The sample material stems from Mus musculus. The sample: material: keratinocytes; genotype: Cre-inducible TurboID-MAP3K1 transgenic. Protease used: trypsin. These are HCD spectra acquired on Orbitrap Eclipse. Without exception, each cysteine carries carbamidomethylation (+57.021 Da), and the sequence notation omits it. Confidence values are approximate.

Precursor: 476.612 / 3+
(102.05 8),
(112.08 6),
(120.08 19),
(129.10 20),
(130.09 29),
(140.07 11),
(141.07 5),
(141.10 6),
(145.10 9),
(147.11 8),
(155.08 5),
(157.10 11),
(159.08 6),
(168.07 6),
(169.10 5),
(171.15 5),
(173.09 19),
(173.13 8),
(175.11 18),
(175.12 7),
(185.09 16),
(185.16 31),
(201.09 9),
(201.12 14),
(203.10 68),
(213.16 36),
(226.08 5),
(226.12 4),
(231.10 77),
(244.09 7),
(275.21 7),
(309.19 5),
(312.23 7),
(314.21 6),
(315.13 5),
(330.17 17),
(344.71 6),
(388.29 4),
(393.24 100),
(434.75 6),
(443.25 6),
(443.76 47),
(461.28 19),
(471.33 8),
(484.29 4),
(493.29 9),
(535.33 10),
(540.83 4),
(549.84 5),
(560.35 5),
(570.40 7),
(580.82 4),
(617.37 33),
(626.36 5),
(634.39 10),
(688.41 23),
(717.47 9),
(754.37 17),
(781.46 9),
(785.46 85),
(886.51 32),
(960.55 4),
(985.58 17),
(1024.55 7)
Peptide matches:
#1 TEVLVTPAGVASKR: 99%
Modified residues: none
Calculated monoisotopic mass: 1426.8144 Da
Stretches of unproven order: T1-E2, A11-K13
Interpreted peaks:
Imm-E	102.05
internal GV-CO	129.10
internal AS-H2O	141.07
internal PA-CO	141.10
internal GV	157.10
internal AS	159.08
internal PA	169.10
internal VT-CO	173.13
y_1	175.12
internal VL-CO	185.16
internal VT	201.12
a_2	203.10
internal VL	213.16
internal PAG	226.12
b_2	231.10
y_6++	309.19
internal VLV	312.23
internal LVT	314.21
b_3	330.17
y_7++	344.71
y_8++	393.24
y_9-H2O++	434.75
b_4	443.25
y_9++	443.76
y_4	461.28
y_10-H2O++	484.29
y_10++	493.29
y_11-H2O++	540.83
y_11++	549.84
y_5	560.35
y_6	617.37
y_7	688.41
y_8	785.46
y_9	886.51
y_10	985.58
Likely interfering peptide: TTAENEFVM(+15.99)LKK (3+), giving y_1 147.11, y_2 275.21, y_3 388.29, y_4 535.33, y_5 634.39, y_6 781.46, y_8 1024.55